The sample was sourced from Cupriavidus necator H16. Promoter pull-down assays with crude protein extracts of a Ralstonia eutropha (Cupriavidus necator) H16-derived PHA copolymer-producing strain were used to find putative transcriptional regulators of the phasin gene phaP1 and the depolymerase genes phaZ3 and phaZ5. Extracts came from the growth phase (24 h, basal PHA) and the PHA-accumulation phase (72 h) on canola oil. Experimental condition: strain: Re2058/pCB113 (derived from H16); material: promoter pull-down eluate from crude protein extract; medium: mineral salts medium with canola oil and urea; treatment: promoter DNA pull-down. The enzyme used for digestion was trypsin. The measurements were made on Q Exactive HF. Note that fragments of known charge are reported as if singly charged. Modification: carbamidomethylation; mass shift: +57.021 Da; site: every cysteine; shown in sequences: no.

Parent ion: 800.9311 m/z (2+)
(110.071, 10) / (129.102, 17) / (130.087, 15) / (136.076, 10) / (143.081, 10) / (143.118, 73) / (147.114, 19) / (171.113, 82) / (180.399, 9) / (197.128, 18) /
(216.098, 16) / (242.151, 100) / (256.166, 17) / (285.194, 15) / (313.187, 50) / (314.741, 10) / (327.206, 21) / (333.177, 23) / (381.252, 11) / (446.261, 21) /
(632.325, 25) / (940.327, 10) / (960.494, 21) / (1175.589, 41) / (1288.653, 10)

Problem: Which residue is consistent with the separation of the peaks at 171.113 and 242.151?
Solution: Gap 71.038: alanine (A), residue mass 71.037.

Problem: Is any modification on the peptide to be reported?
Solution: Nope.

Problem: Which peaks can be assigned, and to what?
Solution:
147.114: y1 +K
333.177: y3 +GE
446.261: y4 +L
632.325: y6 +GE
960.494: y9 +SQL
1175.589: y11 +SQ
171.113: b2 +AV
242.151: b3 +A
313.187: b4 +A
129.102: y1-H2O
130.087: y1-NH3
143.118: a2
285.194: a4
143.081: int. AA
216.098: int. SQ
256.166: int. AAL

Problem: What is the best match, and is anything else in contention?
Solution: AVAALSQSQLGELGEK
Conf.: very strong, 99%
Next best: -

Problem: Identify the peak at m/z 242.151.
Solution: That peak, m/z 242.151, is b3: the first 3 residues (AVA), charge 1+.

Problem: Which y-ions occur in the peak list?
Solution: y1, y3, y4, y6, y9 and y11.

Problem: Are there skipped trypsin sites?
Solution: Count: 0.

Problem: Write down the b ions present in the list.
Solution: b2, b3 and b4.